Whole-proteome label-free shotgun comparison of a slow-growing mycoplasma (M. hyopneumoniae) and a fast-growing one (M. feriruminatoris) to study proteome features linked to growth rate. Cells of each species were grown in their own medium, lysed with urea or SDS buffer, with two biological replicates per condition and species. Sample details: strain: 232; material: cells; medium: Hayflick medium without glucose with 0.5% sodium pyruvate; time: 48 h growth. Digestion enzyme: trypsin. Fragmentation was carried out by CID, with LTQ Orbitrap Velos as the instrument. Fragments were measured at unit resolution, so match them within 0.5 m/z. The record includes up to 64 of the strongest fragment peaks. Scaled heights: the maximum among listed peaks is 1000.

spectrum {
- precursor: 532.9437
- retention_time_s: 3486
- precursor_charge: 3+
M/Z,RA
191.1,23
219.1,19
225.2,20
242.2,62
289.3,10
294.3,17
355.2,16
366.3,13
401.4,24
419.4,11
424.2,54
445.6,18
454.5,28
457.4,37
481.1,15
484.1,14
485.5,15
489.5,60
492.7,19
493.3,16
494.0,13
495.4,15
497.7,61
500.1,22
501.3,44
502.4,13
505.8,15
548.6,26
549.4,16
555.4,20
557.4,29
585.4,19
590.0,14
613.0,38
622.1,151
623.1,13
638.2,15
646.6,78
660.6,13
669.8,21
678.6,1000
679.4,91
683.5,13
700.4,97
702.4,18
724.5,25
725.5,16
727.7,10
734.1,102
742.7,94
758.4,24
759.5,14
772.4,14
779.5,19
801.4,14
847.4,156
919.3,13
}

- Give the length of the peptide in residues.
  The peptide is 13 residues long.

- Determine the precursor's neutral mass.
  Take the m/z, subtract 1.00728, multiply what remains by 3, and you get 1595.809 Da.

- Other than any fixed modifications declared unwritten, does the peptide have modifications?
  Yes. Modification list: oxidation on M9.

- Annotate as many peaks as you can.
  m/z 555.4: y4
m/z 557.4: y9++
m/z 622.1: y10++
m/z 678.6: y11++
m/z 742.7: y12++
m/z 242.2: b2
m/z 225.2: b2-NH3

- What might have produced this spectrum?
  IQLEQALVM(+15.99)HENR
Estimated probability: 0.99
Other possibilities: -

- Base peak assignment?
  Peak at m/z 678.6, assigned y11++: the last 11 residues (LEQALVMHENR), charge 2+.

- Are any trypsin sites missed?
  No missed cleavages.

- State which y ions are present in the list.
  y4, y9, y10, y11 and y12.